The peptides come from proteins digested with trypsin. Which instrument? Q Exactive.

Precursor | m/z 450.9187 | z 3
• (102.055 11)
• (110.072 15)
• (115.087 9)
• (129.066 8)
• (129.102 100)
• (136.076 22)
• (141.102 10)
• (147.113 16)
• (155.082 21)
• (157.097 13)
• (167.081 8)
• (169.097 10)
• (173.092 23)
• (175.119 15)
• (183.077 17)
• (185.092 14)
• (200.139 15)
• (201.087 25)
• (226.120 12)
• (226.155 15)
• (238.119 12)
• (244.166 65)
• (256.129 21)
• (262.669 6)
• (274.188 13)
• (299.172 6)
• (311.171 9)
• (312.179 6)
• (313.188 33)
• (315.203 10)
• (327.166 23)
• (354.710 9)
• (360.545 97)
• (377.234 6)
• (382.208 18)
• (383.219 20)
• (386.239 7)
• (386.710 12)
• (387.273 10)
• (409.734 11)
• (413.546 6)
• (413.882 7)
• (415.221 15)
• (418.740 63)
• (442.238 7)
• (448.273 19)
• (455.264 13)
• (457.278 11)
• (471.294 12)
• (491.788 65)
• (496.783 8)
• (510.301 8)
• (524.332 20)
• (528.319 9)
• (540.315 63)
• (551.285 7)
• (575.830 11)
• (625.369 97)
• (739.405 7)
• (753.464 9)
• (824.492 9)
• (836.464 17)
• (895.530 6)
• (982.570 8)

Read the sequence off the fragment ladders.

The precursor at m/z 450.9187 with charge 3+ has a neutral mass of 1349.734 Da.

y series from the C-terminal end, starting value H2O + H+ (19.018):
y1 147.113: +128.095 = K
y2 244.166: +97.053 = P
y3 315.203: +71.037 = A
y4 386.239: +71.036 = A
y5 457.278: +71.039 = A
y6 528.319: +71.041 = A
y7 625.369: +97.050 = P
y8 753.464: +128.095 = K
y9 824.492: +71.028 = A
y10 895.530: +71.038 = A
y11 982.570: +87.040 = S
Beyond the last y ion, up to the whole peptide (MH+): 368.17 = an unresolved gap

Reading, N- to C-terminus: <gap 368.17>SAAKPAAAAPK (unresolved stretches are given as masses).

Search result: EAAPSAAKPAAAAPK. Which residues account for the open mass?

EAAP weighs 368.170, for the gap of 368.17.
Whole peptide: calculated 1349.730 Da, measured 1349.734.

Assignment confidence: near certain, 99%
Fragment matches: 102.055 is a1; 129.102 is y1-H2O; 141.102 is internal-AP-CO; 147.113 is y1; 157.097 is internal-PS-CO; 167.081 is internal-PS-H2O; 169.097 is internal-AP; 173.092 is a2; 183.077 is b2-H2O; 185.092 is internal-PS; 200.139 is internal-AK; 201.087 is b2; 226.155 is y2-H2O; 238.119 is internal-APS-H2O; 244.166 is y2; 256.129 is internal-APS; 311.171 is internal-PAAA; 313.188 is y7++; 315.203 is y3; 327.166 is internal-AAPS; 360.545 is y12+++; 377.234 is y8++; 382.208 is internal-PAAAA; 386.239 is y4; 448.273 is y10++; 455.264 is internal-PSAAK; 457.278 is y5; 491.788 is y11++; 528.319 is y6; 540.315 is y12++; 575.830 is y13++; 625.369 is y7; 753.464 is y8; 824.492 is y9; 895.530 is y10; 982.570 is y11